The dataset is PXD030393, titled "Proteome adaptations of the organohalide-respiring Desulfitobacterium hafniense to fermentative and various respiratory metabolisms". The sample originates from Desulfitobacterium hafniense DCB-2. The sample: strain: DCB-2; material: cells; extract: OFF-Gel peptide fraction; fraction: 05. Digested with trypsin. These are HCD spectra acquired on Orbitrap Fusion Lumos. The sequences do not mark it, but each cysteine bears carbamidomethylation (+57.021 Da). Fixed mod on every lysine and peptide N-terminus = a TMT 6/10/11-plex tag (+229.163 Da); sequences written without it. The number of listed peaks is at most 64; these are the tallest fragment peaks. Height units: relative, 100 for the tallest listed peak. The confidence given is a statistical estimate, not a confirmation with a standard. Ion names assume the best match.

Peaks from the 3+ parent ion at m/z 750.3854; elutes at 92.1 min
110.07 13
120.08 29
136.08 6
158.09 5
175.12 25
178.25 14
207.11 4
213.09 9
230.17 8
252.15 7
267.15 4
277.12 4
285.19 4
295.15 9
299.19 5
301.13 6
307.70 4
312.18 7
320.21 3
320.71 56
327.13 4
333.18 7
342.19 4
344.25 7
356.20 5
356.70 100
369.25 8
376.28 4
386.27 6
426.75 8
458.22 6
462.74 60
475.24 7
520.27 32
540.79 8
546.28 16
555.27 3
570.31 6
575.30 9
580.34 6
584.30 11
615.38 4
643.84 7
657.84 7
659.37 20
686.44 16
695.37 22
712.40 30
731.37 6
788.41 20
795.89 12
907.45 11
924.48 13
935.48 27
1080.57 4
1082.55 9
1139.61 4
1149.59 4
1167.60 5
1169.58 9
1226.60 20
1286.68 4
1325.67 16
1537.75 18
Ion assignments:
175.12,y1 +R
312.18,y2 +H
475.24,y3 +Y
546.28,y4 +A
659.37,y5 +L
788.41,y6 +E
935.48,y7 +F
1082.55,y8 +F
1169.58,y9 +S
1226.60,y10 +G
1325.67,y11 +V
1537.75,y13 +PD
386.27,b1 +R
299.19,b3 2+ +PN
712.40,b4 +D
356.70,b4 2+
924.48,b6 +PD
462.74,b6 2+
1080.57,b8 +VG
540.79,b8 2+
1167.60,b9 +S
584.30,b9 2+
657.84,b10 2+ +F
731.37,b11 2+ +F
795.89,b12 2+ +E
158.09,y1-NH3
295.15,y2-NH3
458.22,y3-NH3
580.34,b3-NH3
695.37,b4-NH3
907.45,b6-NH3
1149.59,b9-H2O
575.30,b9-H2O 2+
1139.61,a9
213.09,int(DP)
277.12,int(FE)
301.13,int(YH)
327.13,int(PND)
110.07,H immonium
120.08,F immonium
136.08,Y immonium
230.17,intact tag
ID: RPNDPDVGSFFELAYHR, high
Mods: only the fixed ones
Precursor error: +5.1 ppm
Bonds covered: 14 of 16
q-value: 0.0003
Source protein: HEPN domain protein (Dhaf_4163, B8FTS9)
Location: 3-19
Protein's organism: Desulfitobacterium hafniense
Precursor neutral mass: 2248.134 Da